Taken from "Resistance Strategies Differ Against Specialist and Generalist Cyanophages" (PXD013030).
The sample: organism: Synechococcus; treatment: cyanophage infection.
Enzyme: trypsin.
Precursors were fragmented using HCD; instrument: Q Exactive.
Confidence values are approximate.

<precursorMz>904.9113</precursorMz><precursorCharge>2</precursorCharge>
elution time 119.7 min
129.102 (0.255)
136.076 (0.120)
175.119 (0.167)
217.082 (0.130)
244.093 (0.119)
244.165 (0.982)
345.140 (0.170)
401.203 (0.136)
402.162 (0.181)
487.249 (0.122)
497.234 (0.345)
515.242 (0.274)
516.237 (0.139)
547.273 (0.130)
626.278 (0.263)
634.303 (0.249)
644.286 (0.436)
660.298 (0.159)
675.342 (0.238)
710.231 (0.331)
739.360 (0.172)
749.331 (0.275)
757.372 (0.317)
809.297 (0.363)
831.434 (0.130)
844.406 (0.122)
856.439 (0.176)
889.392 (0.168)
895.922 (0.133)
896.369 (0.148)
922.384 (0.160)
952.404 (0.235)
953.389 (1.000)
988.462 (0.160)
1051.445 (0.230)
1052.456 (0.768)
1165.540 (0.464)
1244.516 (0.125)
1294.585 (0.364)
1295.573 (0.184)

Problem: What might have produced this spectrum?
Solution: GADTGLEIVGM(+15.99)N(+0.98)STSDPK (99%)

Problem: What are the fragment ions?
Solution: 129.10 is y1-H2O | 217.08 is int. DT | 244.09 is b3 | 244.17 is y2 | 345.14 is b4 | 401.20 is int. TGLE | 402.16 is b5 | 487.25 is a6 | 497.23 is b6-H2O | 515.24 is b6 | 547.27 is y5 | 626.28 is b7-H2O | 634.30 is y6 | 644.29 is b7 | 739.36 is b8-H2O | 749.33 is y7 | 757.37 is b8 | 856.44 is b9 | 889.39 is y9-CH4SO | 896.37 is y8 | 953.39 is y9 | 988.46 is y10-CH4SO | 1052.46 is y10 | 1165.54 is y11 | 1294.59 is y12

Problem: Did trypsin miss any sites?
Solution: No site was missed.

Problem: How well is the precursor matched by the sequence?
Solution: Calculated m/z 904.9146 implies an error of -3.6 ppm.

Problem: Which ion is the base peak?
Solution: m/z 953.389 is identified as y9, representing the last 9 residues (GMNSTSDPK), charge 1+.